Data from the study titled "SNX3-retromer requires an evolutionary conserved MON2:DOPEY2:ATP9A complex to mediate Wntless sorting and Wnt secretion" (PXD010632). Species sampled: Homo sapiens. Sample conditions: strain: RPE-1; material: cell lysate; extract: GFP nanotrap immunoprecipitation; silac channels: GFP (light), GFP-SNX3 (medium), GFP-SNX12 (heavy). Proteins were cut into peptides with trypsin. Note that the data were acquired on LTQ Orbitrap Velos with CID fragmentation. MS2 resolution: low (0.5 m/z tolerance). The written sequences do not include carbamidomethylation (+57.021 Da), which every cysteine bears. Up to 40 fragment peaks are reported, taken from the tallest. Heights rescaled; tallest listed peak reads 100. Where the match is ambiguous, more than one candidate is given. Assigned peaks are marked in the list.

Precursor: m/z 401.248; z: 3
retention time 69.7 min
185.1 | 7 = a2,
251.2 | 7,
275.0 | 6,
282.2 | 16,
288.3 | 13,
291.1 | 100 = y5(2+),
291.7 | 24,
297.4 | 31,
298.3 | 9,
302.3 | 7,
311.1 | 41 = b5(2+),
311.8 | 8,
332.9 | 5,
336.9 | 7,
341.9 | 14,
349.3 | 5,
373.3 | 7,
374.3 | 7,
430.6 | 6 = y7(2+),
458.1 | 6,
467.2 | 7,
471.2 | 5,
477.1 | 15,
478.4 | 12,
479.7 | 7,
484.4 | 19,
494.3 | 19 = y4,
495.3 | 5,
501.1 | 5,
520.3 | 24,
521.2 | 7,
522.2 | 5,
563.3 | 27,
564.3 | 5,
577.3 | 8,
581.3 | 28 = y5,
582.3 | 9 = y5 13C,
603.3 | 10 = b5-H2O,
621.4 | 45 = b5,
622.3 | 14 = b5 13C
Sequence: IVELR[Label:13C(6)15N(4)]SPLEK[Label:13C(6)15N(2)] [high, 98%]
Modified residues: a heavy SILAC label on R5 and a heavy SILAC label on K10
Elemental formula: C41[13C]12H94N8[15N]6O16
Protein's organism: Homo sapiens
Order not shown by the fragments: I1-E3, L4-R5, P7-K10